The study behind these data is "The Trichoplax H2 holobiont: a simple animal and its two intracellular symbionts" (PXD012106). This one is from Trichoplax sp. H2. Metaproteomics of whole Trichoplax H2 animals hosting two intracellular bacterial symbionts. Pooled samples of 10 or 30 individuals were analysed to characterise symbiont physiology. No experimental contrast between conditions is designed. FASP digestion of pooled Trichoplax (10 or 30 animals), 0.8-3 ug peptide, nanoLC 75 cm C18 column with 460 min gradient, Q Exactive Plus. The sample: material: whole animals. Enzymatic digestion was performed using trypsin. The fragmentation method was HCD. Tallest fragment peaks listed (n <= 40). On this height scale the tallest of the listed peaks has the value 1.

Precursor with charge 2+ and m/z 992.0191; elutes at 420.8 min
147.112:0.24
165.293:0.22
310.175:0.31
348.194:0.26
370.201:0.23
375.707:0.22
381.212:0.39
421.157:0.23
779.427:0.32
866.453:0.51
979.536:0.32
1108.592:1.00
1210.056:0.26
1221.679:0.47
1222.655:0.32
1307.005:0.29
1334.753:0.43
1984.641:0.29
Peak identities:
147.112 → y1+ +K
310.175 → y2+ +Y
381.212 → y3+ +A
779.427 → y7+
866.453 → y8+ +S
979.536 → y9+ +I
1108.592 → y10+ +E
1221.679 → y11+ +I
1334.753 → y12+ +L
348.194 → int. SFL
Best match: GELDSFLIEISGDILAYK (prob. 0.99)
Molecular formula: C91H143N19O30
Share of listed intensity explained: 68%
Cleavages seen: 9 of 17
Protein match: 6-phosphogluconate dehydrogenase, decarboxylating (TRIADDRAFT_64046, B3S0A8)
Neutral mass: 1982.024 Da
Order taken from the database: G1-F6, G12-L15